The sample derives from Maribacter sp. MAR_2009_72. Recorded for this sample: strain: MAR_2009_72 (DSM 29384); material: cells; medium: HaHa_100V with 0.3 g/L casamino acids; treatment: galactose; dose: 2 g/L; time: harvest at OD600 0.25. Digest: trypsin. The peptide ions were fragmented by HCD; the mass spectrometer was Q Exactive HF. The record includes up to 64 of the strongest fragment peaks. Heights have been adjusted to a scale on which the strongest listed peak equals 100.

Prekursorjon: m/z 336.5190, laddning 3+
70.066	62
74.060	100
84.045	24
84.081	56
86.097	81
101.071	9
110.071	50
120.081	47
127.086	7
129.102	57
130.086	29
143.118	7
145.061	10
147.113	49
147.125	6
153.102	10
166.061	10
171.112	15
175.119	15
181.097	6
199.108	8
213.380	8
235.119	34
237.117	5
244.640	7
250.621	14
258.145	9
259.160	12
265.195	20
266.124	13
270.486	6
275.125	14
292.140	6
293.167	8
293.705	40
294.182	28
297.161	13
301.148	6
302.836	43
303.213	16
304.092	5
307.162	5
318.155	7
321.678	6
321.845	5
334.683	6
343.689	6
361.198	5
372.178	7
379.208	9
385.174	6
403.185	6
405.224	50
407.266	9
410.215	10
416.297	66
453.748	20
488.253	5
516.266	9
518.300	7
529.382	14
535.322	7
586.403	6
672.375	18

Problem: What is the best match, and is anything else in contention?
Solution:
#1 TPHHQIFK - 99%

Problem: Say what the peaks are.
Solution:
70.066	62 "imm P"
74.060	100 "y1++"
84.045	24 "imm Q-NH3"
84.081	56 "imm K-NH3"
86.097	81 "imm L/I"
101.071	9 "imm Q"
110.071	50 "imm H"
120.081	47 "imm F"
127.086	7 "none"
129.102	57 "y1-H2O+"
130.086	29 "y1-NH3+"
143.118	7 "none"
145.061	10 "none"
147.113	49 "y1+"
147.125	6 "none"
153.102	10 "none"
166.061	10 "none"
171.112	15 "a2+"
175.119	15 "none"
181.097	6 "b2-H2O+"
199.108	8 "b2+"
213.380	8 "none"
235.119	34 "int PH"
237.117	5 "b4++"
244.640	7 "none"
250.621	14 "none"
258.145	9 "none"
259.160	12 "none"
265.195	20 "none"
266.124	13 "int HQ"
270.486	6 "y6+++"
275.125	14 "int HH"
292.140	6 "b5-H2O++"
293.167	8 "none"
293.705	40 "none"
294.182	28 "y2+"
297.161	13 "none"
301.148	6 "b5++"
302.836	43 "y7+++"
303.213	16 "none"
304.092	5 "none"
307.162	5 "none"
318.155	7 "b3-H2O+"
321.678	6 "none"
321.845	5 "none"
334.683	6 "none"
343.689	6 "none"
361.198	5 "none"
372.178	7 "int PHH"
379.208	9 "int HQI"
385.174	6 "none"
403.185	6 "int HHQ"
405.224	50 "y6++"
407.266	9 "y3+"
410.215	10 "none"
416.297	66 "none"
453.748	20 "y7++"
488.253	5 "none"
516.266	9 "int HHQI"
518.300	7 "y4-NH3+"
529.382	14 "none"
535.322	7 "y4+"
586.403	6 "none"
672.375	18 "y5+"